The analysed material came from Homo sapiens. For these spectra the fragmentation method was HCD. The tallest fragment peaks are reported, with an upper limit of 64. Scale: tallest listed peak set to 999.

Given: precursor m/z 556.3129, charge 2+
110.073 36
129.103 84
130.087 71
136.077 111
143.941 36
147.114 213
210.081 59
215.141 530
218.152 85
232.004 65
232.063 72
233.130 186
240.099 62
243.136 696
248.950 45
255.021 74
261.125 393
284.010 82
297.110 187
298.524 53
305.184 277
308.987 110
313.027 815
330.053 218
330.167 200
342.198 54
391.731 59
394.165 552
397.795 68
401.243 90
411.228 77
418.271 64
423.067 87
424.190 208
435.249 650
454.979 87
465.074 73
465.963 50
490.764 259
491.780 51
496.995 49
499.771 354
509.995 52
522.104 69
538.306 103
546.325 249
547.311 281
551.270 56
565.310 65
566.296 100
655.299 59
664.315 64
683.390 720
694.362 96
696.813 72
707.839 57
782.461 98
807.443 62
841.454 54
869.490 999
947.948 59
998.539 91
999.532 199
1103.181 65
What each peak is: 110.073 is immonium H; 129.103 is y1-H2O; 130.087 is y1-NH3; 147.114 is y1; 215.141 is a2; 218.152 is y2; 243.136 is b2; 305.184 is y3; 330.167 is b3; 342.198 is y6++; 391.731 is y7++; 401.243 is y4-NH3; 411.228 is b4-H2O; 418.271 is y4; 435.249 is y8++; 490.764 is y9-H2O++; 499.771 is y9++; 538.306 is a5; 546.325 is y5; 547.311 is precursor-H2O++; 566.296 is b5; 683.390 is y6; 694.362 is b6; 782.461 is y7; 807.443 is b7; 869.490 is y8; 998.539 is y9
Best candidate: IESVHQISAK - very high
Molecular formula: C48H82N14O16 | Theoretical neutral mass: 1110.6033 Da | Mass error: +7.1 ppm | Share of listed intensity explained: 59% | Bonds covered: 9 of 9 | From protein: Rho guanine nucleotide exchange factor 38 (ARHGEF38, Q9NXL2) | Protein positions: 141-150 | Species: Homo sapiens | Precursor neutral mass: 1110.611 Da | Residues the ladder does not order: none